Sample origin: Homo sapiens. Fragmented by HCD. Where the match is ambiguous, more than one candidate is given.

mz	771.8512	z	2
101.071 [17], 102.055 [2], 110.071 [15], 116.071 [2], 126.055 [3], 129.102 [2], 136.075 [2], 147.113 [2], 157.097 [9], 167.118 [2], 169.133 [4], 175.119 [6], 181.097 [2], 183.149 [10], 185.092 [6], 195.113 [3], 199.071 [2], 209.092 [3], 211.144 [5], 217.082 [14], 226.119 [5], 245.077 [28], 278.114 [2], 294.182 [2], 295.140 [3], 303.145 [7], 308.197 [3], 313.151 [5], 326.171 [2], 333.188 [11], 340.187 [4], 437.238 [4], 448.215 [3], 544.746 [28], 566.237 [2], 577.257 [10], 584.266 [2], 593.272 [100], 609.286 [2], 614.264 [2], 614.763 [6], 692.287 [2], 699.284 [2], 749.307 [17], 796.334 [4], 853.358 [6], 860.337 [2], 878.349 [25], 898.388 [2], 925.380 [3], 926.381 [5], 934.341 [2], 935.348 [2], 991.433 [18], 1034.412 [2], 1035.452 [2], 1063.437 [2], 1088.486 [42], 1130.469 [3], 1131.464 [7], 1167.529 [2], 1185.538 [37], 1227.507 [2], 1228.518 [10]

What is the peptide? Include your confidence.
DEIPPLEGDEDASR - 99%

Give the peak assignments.
175.119 y1, 333.188 y3, 448.215 y4, 577.257 y5, 692.287 y6, 749.307 y7, 878.349 y8, 991.433 y9, 1088.486 y10, 544.746 y10++, 1185.538 y11, 593.272 y11++, 245.077 b2, 860.337 y8-H2O, 1167.529 y11-H2O, 584.266 y11-H2O++, 217.082 a2, 167.118 int(PP-CO), 183.149 int(IP-CO), 195.113 int(PP), 211.144 int(IP), 308.197 int(IPP), 340.187 int(EIP), 437.238 int(EIPP), 609.286 int(PPLEGD), 102.055 imm(E)

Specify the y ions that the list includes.
y1, y3, y4, y5, y6, y7, y8, y9, y10 and y11.